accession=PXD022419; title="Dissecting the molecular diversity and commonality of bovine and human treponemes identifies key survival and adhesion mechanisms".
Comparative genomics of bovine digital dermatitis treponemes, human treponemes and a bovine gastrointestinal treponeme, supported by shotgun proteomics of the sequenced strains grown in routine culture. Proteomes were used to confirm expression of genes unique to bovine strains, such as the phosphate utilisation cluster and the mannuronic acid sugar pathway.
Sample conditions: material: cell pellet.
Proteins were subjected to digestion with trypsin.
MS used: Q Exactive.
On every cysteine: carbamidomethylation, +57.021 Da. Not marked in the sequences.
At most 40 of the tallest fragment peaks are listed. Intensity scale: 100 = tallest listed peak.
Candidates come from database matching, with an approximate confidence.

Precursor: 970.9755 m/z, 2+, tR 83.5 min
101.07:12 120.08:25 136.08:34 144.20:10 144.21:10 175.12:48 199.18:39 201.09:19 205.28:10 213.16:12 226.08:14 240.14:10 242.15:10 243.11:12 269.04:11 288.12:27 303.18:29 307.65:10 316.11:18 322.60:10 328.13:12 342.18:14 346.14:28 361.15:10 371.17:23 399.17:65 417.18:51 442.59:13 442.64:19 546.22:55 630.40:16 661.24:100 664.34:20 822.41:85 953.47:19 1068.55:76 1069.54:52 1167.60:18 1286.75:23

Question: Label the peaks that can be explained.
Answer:
m/z 175.12: y1
m/z 303.18: y3
m/z 664.34: y6
m/z 822.41: y8
m/z 1068.55: y10
m/z 1167.60: y11
m/z 346.14: b3
m/z 417.18: b4
m/z 546.22: b5
m/z 661.24: b6
m/z 328.13: b3-H2O
m/z 399.17: b4-H2O
m/z 201.09: AE internal
m/z 288.12: SAE internal
m/z 316.11: AED internal
m/z 101.07: imm(Q)
m/z 120.08: imm(F)
m/z 136.08: imm(Y)

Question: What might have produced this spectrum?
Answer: (-17.03)-QFSAEDLVVFGTPTYAGR
Estimated confidence: 0.99
Other contenders: none found

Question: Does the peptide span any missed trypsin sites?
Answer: No missed sites.